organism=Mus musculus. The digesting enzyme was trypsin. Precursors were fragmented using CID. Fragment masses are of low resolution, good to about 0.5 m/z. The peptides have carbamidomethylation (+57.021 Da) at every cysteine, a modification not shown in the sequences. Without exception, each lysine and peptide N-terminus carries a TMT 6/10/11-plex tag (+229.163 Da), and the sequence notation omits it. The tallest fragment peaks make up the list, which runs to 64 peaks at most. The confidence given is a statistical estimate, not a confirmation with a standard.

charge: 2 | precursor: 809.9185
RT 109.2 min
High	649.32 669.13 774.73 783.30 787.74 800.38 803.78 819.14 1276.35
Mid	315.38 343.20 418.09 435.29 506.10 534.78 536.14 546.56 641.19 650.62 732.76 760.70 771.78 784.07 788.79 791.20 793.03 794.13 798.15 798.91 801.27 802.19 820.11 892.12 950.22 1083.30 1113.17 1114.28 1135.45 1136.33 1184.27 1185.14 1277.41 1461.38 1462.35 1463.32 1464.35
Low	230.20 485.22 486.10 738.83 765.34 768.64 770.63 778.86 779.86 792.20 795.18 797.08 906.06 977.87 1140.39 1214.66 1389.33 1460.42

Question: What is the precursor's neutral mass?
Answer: 1617.822 Da, i.e. (m/z − 1.00728) × 2.

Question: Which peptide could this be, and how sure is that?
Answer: IYYMPWTPYR
Probability: 98%

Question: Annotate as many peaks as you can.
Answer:
343.20 → b1
418.09 → y3-NH3
435.29 → y3
506.10 → b2
536.14 → y4
641.19 → a3
669.13 → b3
819.14 → y6
820.11 → y6 isotope
950.22 → y7
1083.30 → b6
1113.17 → y8
1114.28 → y8 isotope
1184.27 → b7
1185.14 → b7 isotope
1276.35 → y9
1277.41 → y9 isotope